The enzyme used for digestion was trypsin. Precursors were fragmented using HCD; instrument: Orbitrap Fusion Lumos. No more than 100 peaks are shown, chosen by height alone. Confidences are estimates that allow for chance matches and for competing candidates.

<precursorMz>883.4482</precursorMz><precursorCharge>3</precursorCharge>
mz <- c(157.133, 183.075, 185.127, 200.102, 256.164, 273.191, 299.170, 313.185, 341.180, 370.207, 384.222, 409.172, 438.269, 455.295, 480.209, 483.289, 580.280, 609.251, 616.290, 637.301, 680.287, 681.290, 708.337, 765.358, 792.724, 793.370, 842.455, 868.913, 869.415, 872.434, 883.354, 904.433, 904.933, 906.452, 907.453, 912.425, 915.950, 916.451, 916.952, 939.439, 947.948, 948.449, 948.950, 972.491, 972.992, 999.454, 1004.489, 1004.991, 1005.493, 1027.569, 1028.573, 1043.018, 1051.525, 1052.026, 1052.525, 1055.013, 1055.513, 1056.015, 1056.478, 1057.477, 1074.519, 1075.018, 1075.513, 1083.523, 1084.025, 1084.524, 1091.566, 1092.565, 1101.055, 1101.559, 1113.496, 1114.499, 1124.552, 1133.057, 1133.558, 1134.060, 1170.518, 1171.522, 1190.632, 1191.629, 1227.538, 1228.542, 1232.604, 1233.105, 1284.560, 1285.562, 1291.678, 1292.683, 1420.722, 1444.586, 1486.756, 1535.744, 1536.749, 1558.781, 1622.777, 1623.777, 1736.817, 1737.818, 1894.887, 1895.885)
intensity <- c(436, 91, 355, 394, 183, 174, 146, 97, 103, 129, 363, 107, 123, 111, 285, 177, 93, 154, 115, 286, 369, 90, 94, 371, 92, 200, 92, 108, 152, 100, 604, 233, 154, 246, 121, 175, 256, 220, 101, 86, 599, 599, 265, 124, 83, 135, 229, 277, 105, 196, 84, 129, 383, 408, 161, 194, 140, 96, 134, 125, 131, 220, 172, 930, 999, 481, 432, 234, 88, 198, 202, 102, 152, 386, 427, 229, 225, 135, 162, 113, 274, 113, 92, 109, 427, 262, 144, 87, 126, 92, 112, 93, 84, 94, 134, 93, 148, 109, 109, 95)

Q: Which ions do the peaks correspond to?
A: 409.172 is y3 | 480.209 is y4 | 609.251 is y5 | 680.287 is y6 | 793.370 is y7 | 906.452 is y8 | 1091.566 is y10 | 1190.632 is y11 | 1291.678 is y12 | 1420.722 is y13 | 1535.744 is y14 | 1622.777 is y15 | 1736.817 is y16 | 868.913 is y16(2+) | 904.433 is y17(2+) | 1894.887 is y18 | 947.948 is y18(2+) | 1004.489 is y19(2+) | 1055.013 is y20(2+) | 1083.523 is y21(2+) | 1133.057 is y22(2+) | 1232.604 is y24(2+) | 185.127 is b2 | 256.164 is b3 | 384.222 is b4 | 483.289 is b5 | 616.290 is y6-CH4SO | 842.455 is y8-CH4SO | 1027.569 is y10-CH4SO | 1558.781 is y15-CH4SO | 872.434 is y17-CH4SO(2+) | 915.950 is y18-CH4SO(2+) | 939.439 is y18-NH3(2+) | 972.491 is y19-CH4SO(2+) | 1051.525 is y21-CH4SO(2+) | 1074.519 is y21-H2O(2+) | 1075.018 is y21-NH3(2+) | 1101.055 is y22-CH4SO(2+) | 1124.552 is y22-NH3(2+) | 157.133 is a2 | 455.295 is a5 | 200.102 is internal AQ | 299.170 is internal AQV | 313.185 is internal IAQ | 681.290 is y6 iso1 | 869.415 is y16(2+) iso1 | 904.933 is y17(2+) iso1 | 907.453 is y8 iso1 | 916.451 is y18-CH4SO(2+) iso1 | 916.952 is y18-CH4SO(2+) iso2 | 948.449 is y18(2+) iso1 | 948.950 is y18(2+) iso2 | 972.992 is y19-CH4SO(2+) iso1 | 1004.991 is y19(2+) iso1 | 1005.493 is y19(2+) iso2 | 1028.573 is y10-CH4SO iso1 | 1052.026 is y21-CH4SO(2+) iso1 | 1052.525 is y21-CH4SO(2+) iso2 | 1055.513 is y20(2+) iso1 | 1056.015 is y20(2+) iso2 | 1075.513 is y21-NH3(2+) iso1 | 1084.025 is y21(2+) iso1 | 1084.524 is y21(2+) iso2 | 1092.565 is y10 iso1 | 1101.559 is y22-CH4SO(2+) iso1 | 1133.558 is y22(2+) iso1 | 1134.060 is y22(2+) iso2 | 1191.629 is y11 iso1 | 1233.105 is y24(2+) iso1 | 1292.683 is y12 iso1 | 1536.749 is y14 iso1 | 1623.777 is y15 iso1 | 1737.818 is y16 iso1 | 1895.885 is y18 iso1

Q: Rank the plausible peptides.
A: AIAQVGTISANSDETVGKLIAEAM[Oxidation]DK
Probability: 99%

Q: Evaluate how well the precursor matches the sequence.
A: The deviation from the calculated m/z of 883.4531 is -5.5 ppm.

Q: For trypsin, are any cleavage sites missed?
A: Yes: after K18 (1 in all).